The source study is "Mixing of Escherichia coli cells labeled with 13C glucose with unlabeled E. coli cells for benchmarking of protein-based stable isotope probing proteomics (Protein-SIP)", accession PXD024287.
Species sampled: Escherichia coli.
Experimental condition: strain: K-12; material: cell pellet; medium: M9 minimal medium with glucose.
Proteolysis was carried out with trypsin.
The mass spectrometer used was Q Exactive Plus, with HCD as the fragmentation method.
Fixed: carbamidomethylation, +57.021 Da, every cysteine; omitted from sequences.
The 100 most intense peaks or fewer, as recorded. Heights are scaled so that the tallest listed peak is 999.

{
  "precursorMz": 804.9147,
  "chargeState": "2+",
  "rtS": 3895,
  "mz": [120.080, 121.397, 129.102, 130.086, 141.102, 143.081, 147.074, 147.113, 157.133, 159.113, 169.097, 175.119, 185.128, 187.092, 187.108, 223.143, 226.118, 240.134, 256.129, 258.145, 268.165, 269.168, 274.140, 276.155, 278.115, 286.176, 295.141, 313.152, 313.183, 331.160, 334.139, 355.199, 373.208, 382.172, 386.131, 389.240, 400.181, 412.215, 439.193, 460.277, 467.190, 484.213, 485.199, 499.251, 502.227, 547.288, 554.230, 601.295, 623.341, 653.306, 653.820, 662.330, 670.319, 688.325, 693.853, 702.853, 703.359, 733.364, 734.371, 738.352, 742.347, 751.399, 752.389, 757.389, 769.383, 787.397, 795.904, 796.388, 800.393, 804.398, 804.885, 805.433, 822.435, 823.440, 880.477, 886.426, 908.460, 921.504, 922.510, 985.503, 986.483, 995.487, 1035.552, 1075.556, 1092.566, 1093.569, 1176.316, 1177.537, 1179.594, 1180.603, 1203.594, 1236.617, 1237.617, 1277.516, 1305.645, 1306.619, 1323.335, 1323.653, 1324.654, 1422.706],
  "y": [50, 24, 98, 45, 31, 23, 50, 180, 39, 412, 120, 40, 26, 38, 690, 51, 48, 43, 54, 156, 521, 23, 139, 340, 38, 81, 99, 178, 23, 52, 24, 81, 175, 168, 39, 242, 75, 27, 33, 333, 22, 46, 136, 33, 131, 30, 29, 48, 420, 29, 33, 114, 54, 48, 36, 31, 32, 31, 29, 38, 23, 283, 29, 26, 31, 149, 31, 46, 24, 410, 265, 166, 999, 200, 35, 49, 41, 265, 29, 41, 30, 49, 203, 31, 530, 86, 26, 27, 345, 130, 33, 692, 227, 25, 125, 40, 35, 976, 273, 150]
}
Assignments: y(1) +K 147.11 | y(2) +E 276.16 | y(3) +I 389.24 | y(4) +A 460.28 | y(5) +Y 623.34 | y(6) +Q 751.40 | y(7) +A 822.44 | y(8) +V 921.50 | y(9) +N 1035.55 | y(10) +G 1092.57 | y(11) +S 1179.59 | y(12) +G 1236.62 | y(13) +S 1323.65 | y(13)++ 662.33 | b(2) +VS 187.11 | b(3) +V 286.18 | b(4) +S 373.21 | b(8) 688.33 | b(9) +V 787.40 | b(11) +AQ 986.48 | y(1)-H2O 129.10 | y(1)-NH3 130.09 | y(2)-H2O 258.15 | y(13)-H2O 1305.65 | y(13)-NH3 1306.62 | y(13)-NH3++ 653.82 | y(14)-H2O++ 702.85 | b(2)-H2O 169.10 | b(3)-H2O 268.17 | b(4)-H2O 355.20 | b(5)-H2O 412.22 | b(6)-H2O 499.25 | b(8)-H2O 670.32 | b(9)-H2O 769.38 | a(2) 159.11 | prec-H2O++ 795.90 | int(AI-CO) 157.13 | int(AI) 185.13 | int(SVS-H2O) 256.13 | int(SVS) 274.14 | int(SVSG) 331.16 | b(3)-H2O iso1 269.17 | y(14)-H2O++ iso1 703.36 | y(7) iso1 823.44 | y(8) iso1 922.51 | y(10) iso1 1093.57 | y(11) iso1 1180.60 | y(12) iso1 1237.62 | y(13) iso1 1324.65
Matches:
* VSVSGSGNVAQYAIEK, very strong, 99%
Mass error: -0.4 ppm | Intensity explained: 76% | Cleavages seen: 14 of 15 | Protein's organism: Escherichia coli | Order not shown by the fragments: V1-S2